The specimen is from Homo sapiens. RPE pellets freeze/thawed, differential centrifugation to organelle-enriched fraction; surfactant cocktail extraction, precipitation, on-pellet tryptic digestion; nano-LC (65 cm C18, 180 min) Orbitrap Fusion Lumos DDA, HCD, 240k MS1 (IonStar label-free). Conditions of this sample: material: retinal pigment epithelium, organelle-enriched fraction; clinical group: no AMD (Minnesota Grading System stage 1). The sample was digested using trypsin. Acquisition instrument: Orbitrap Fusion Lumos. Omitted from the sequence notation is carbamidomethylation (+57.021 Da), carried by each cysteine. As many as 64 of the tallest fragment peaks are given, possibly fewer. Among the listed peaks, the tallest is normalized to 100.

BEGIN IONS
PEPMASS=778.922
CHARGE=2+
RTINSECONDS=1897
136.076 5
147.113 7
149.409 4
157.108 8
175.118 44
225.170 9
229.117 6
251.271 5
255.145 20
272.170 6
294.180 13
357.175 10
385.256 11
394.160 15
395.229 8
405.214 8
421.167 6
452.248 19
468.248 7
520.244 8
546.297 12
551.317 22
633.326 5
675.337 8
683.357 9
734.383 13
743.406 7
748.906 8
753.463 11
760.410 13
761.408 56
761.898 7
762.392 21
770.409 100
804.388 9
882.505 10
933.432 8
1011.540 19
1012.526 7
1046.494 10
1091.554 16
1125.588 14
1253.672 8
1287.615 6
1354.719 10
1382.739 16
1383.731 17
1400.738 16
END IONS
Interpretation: RLQLLEEENKER
Conf.: very strong
Modifications: none | Share of listed intensity explained: 47% | Bond coverage: 9 of 11 | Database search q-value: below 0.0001 | Protein: Mitochondrial fission factor (MFF, Q9GZY8) | Neutral mass: 1555.829 Da | Order not fixed by the main ion series: L2-L4
Peak labels:
y1-H2O: 157.108
y1: 175.118
y4: 546.297
y5: 675.337
b11-NH3²⁺: 683.357
b6: 753.463
precursor-NH3²⁺: 770.409
y6: 804.388
b7: 882.505
y7: 933.432
b8: 1011.540
y8: 1046.494
b9: 1125.588
b10: 1253.672
b11: 1382.739
y11-NH3: 1383.731
y11: 1400.738